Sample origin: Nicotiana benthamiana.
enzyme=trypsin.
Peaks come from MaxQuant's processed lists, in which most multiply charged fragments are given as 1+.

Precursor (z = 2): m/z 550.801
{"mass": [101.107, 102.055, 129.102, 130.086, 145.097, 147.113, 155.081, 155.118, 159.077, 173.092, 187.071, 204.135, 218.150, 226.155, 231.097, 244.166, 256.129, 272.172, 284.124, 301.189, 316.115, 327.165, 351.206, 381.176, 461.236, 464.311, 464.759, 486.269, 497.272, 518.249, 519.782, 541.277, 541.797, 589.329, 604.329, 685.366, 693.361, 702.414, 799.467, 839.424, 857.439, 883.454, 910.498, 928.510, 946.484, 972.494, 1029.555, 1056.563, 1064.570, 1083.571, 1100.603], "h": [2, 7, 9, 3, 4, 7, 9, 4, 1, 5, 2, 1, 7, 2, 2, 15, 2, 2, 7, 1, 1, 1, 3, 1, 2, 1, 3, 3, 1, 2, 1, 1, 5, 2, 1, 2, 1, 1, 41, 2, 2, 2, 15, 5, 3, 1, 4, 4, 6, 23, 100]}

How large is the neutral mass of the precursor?
The neutral mass is 1099.587 Da, from (m/z − 1.00728) × 2.

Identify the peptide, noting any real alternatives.
ATEPLKNEAK (high, 99%)

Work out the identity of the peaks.
- 101.107: K immonium
- 102.055: E immonium
- 129.102: y1-H2O
- 130.086: y1-NH3
- 145.097: a2
- 147.113: y1
- 155.081: b2-H2O
- 173.092: b2
- 218.150: y2
- 284.124: b3-H2O
- 381.176: b4-H2O
- 461.236: y4
- 464.759: y8^2
- 541.797: p-H2O^2
- 589.329: y5
- 702.414: y6
- 799.467: y7
- 883.454: b8
- 910.498: y8-H2O
- 928.510: y8
- 1029.555: y9

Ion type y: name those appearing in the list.
y1, y2, y4, y5, y6, y7, y8 and y9.